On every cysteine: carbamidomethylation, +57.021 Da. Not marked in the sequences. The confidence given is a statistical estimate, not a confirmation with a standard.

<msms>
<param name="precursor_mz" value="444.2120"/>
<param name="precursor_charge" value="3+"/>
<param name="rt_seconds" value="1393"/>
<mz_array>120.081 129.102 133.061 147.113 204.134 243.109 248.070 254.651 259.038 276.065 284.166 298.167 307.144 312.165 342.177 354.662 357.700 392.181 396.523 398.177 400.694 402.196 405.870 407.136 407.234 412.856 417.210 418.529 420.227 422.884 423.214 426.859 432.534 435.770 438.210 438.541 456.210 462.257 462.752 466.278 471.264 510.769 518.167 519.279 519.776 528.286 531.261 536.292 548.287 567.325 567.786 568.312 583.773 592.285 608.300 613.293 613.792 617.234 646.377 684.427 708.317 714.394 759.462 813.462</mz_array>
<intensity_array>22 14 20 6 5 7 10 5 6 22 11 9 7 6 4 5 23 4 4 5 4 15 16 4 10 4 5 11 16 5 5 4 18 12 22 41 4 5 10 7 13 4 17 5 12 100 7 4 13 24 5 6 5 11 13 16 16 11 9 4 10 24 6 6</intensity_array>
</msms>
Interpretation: DCNQVFTYRK (0.99)
Elemental formula: C57H87N17O18S
Error: +0.5 ppm
Intensity explained: 61%
Bonds covered: 8 of 9
Measured neutral mass: 1329.614 Da
Ions assigned: Imm-F at 120.081, y1-H2O at 129.102, y1 at 147.113, int NQ at 243.109, a2 at 248.070, b2 at 276.065, y4^2+ at 284.166, int NQV at 342.177, y5^2+ at 357.700, y9^3+ at 405.870, y6^2+ at 407.234, precursor-H2O^3+ at 438.210, precursor-NH3^3+ at 438.541, y7-H2O^2+ at 462.257, y7-NH3^2+ at 462.752, y3 at 466.278, y7^2+ at 471.264, b4 at 518.167, y8-H2O^2+ at 519.279, y8-NH3^2+ at 519.776, y8^2+ at 528.286, y4 at 567.325, y9^2+ at 608.300, b5 at 617.234, y5 at 714.394, y6 at 813.462

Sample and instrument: Sample details: run type: standard. The experiment used HCD for fragmentation. Origin: chemical peptide synthesis.